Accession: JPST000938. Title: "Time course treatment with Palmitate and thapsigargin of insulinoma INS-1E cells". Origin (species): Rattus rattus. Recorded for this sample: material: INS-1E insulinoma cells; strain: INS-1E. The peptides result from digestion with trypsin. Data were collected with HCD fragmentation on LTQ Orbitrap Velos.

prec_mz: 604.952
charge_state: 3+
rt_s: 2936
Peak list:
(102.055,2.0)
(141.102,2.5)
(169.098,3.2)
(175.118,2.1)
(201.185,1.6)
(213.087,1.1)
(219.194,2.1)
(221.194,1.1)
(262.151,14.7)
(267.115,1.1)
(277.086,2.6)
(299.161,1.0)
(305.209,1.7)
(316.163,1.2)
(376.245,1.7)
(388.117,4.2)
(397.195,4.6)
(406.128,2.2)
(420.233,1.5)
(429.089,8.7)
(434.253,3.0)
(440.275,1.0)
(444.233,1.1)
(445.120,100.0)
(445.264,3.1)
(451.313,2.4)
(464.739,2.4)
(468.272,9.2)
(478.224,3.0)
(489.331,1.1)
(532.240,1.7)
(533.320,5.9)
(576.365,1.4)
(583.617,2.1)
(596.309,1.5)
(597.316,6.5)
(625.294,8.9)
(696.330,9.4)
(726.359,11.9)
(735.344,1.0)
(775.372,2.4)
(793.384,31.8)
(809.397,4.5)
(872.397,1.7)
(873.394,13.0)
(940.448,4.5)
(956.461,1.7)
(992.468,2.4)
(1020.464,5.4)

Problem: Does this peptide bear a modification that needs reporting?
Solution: Yes, an iTRAQ 8-plex tag on the N-terminus and oxidation on M4.

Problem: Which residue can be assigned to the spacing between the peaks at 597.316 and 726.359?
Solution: The spacing comes out at 129.043. That corresponds to glutamate (E), residue mass 129.043.

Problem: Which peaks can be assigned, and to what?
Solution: 102.055 immonium E, 141.102 internal PA-28, 169.098 internal PA, 175.118 y1, 262.151 y2, 277.086 internal EM[+15.9949], 305.209 tag ion, 316.163 internal FPA, 388.117 internal EEM[+15.9949]-18, 397.195 y7^2, 406.128 internal EEM[+15.9949], 440.275 a1, 468.272 b1, 478.224 y4, 532.240 internal PAFTD, 583.617 precursor-64^3, 597.316 b2, 625.294 y5, 696.330 y6, 726.359 b3, 775.372 y7-18, 793.384 y7, 809.397 b4-64, 873.394 b4, 940.448 y8, 956.461 b5-64, 992.468 a5, 1020.464 b5

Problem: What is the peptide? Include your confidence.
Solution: [+304.2054]-YEEM[+15.9949]FPAFTDSR (0.99)

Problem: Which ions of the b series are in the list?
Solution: b1, b2, b3, b4 and b5.